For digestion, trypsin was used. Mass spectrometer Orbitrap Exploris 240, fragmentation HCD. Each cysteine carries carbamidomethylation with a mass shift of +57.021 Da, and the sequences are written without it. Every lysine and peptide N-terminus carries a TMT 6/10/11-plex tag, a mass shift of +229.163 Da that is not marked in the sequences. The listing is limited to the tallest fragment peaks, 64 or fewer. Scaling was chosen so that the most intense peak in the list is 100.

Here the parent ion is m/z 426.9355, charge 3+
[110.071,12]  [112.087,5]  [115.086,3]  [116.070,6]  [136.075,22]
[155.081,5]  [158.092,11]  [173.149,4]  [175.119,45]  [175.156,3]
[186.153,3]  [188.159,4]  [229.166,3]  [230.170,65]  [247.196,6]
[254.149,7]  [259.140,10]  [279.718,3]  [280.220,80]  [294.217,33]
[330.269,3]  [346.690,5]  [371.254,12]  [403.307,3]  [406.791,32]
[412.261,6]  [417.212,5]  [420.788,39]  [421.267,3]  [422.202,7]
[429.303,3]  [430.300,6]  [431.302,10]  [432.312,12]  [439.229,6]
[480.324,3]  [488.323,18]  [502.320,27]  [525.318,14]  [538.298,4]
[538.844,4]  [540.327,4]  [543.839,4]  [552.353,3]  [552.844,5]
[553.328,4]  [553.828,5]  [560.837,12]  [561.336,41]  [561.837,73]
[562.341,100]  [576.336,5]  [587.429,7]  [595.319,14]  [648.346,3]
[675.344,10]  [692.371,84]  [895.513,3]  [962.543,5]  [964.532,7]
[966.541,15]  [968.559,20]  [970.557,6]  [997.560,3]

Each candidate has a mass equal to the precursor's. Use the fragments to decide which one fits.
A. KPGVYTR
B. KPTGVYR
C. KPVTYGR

The answer is A.

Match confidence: 0.99
Annotated peaks: {"y1": 175.12, "y3": 439.23, "y4": 538.30, "y5": 595.32, "y6": 692.37, "y6++": 346.69, "b1": 587.43, "b1++": 294.22, "b3++": 371.25, "b4++": 420.79, "b5++": 502.32, "b6++": 552.84, "y1-NH3": 158.09, "y2-NH3": 259.14, "y3-NH3": 422.20, "y6-NH3": 675.34, "b6-H2O++": 543.84, "internal PGV": 254.15, "internal PGVY": 417.21, "imm(R-NH3)": 112.09, "imm(Y)": 136.08, "intact tag": 230.17}